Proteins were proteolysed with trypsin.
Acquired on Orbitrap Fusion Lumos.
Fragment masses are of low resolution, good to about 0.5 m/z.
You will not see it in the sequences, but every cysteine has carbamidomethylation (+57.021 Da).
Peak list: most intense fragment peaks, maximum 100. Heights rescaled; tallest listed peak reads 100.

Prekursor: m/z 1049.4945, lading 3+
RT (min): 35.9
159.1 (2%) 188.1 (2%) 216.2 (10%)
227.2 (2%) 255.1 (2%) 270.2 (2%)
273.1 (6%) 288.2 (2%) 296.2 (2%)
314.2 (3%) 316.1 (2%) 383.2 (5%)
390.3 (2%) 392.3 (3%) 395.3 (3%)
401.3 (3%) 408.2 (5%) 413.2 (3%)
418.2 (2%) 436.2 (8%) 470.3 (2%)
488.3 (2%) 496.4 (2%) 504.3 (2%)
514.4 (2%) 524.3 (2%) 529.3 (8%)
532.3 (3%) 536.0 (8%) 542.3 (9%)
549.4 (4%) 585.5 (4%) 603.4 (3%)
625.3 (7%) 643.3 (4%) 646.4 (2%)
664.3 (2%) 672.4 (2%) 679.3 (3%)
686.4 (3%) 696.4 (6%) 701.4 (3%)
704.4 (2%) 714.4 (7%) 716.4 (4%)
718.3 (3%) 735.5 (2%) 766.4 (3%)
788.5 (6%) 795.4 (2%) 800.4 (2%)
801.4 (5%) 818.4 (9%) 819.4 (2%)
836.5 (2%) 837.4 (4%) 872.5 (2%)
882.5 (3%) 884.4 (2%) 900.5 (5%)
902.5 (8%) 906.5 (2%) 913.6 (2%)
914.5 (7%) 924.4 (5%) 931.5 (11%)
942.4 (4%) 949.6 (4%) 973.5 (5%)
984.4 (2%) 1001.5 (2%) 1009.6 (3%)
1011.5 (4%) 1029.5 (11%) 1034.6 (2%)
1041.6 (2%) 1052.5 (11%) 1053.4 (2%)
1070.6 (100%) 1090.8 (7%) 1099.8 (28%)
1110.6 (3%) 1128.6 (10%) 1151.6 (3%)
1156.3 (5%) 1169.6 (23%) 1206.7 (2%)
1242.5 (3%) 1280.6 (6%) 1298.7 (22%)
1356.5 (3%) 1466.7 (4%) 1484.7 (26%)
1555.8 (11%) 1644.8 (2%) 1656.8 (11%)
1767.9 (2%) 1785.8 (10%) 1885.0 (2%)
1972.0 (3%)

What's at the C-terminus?
The residue is lysine (K).

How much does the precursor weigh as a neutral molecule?
3145.462 Da, found by subtracting 1.00728 from the m/z and multiplying the difference by 3.

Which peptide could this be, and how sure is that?
NTGYIDATIPESVETAWEVPANSGDHSASK (99%)

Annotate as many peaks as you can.
immonium W 159.1, a2 188.1, b2 216.2, b3 273.1, y4 392.3, a4 408.2, b4-H2O 418.2, b4 436.2, y5 529.3, b5-NH3 532.3, y11^2+ 536.0, b5 549.4, y12^2+ 585.5, b6-H2O 646.4, b6 664.3, y7 701.4, b7-NH3 718.3, y8 788.5, b8-H2O 818.4, b8 836.5, y9 902.5, b9-H2O 931.5, b9 949.6, y10 973.5, b10-NH3 1029.5, y11-H2O 1052.5, y11-H2O iso1 1053.4, y11 1070.6, y21^2+ 1099.8, y12-H2O 1151.6, y22^2+ 1156.3, y12 1169.6, y23^2+ 1206.7, y13-H2O 1280.6, y13 1298.7, y14-H2O 1466.7, y14 1484.7, y15 1555.8, y16 1656.8, y17 1785.8, y18 1885.0, y19 1972.0

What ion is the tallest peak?
It is y11 at m/z 1070.6: the last 11 residues (PANSGDHSASK), charge 1+.

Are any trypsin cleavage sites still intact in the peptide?
There are none.